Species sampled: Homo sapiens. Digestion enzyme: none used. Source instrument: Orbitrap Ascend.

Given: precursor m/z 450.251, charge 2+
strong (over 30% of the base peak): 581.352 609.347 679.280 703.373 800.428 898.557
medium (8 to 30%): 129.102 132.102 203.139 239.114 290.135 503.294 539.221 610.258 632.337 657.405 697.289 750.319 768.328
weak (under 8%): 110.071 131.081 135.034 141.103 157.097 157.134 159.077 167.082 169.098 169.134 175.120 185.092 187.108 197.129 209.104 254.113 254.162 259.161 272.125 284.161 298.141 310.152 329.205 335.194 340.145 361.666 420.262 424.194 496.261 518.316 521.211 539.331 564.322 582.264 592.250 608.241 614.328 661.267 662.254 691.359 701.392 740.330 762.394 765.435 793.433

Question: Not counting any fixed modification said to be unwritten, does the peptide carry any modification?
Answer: No modifications to list.

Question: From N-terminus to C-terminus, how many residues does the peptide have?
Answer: Residue count: 9.

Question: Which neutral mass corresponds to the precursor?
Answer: Subtract 1.00728 from the m/z and multiply the result by 2: 898.487 Da.

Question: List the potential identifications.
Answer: VPAEGVRTA (very high)

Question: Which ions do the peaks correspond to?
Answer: 169.134 is a2, 197.129 is b2, 298.141 is int. PAE, 503.294 is y5, 614.328 is y6-H2O, 632.337 is y6, 703.373 is y7, 800.428 is y8
Apparently also in the isolation window: THANDASAL [z=2] - 132.102 is y1, 203.139 is y2, 239.114 is b2, 310.152 is b3, 424.194 is b4, 539.221 is b5, 610.258 is b6, 697.289 is b7, 768.328 is b8